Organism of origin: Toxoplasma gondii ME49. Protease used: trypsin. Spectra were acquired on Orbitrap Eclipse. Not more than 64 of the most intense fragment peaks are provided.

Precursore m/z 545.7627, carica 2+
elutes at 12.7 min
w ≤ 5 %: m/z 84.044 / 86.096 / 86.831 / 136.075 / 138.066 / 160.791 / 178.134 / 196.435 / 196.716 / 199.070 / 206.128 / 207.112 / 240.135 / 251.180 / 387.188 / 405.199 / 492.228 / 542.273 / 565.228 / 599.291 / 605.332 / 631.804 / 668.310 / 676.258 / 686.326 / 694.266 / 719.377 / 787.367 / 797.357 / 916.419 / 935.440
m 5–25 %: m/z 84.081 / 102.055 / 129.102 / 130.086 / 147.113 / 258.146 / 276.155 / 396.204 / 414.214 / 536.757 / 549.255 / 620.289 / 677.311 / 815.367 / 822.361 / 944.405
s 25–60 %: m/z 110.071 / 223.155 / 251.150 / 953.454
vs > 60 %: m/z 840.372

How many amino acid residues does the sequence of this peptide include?
Number of residues: 10.

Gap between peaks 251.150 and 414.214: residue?
The separation is 163.064, consistent with tyrosine (Y) at residue mass 163.063.

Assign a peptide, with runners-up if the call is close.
{"HLYGAGSEEK": 0.99}

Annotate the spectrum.
84.04 imm(E-H2O); 84.08 imm(K-NH3); 86.10 imm(L/I); 102.06 imm(E); 110.07 imm(H); 129.10 y1-H2O; 130.09 y1-NH3; 136.08 imm(Y); 147.11 y1; 223.16 a2; 251.15 b2; 258.15 y2-H2O; 276.16 y2; 387.19 y3-H2O; 396.20 b3-H2O; 405.20 y3; 414.21 b3; 492.23 y4; 536.76 parent-H2O++; 542.27 b5; 549.26 y5; 599.29 b6; 620.29 y6; 668.31 b7-H2O; 677.31 y7; 686.33 b7; 797.36 b8-H2O; 815.37 b8; 822.36 y8-H2O; 840.37 y8; 916.42 a9; 935.44 y9-H2O; 944.41 b9; 953.45 y9

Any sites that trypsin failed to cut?
Count: 0.

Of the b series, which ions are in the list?
b2, b3, b5, b6, b7, b8 and b9.

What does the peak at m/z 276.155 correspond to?
What appears at m/z 276.155 is y2, namely the last 2 residues (EK), charge 1+.

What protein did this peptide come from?
very-long-chain (3R)-3-hydroxyacyl-CoA dehydratase (TGME49_311290, A0A125YHT2), residues 262 to 271.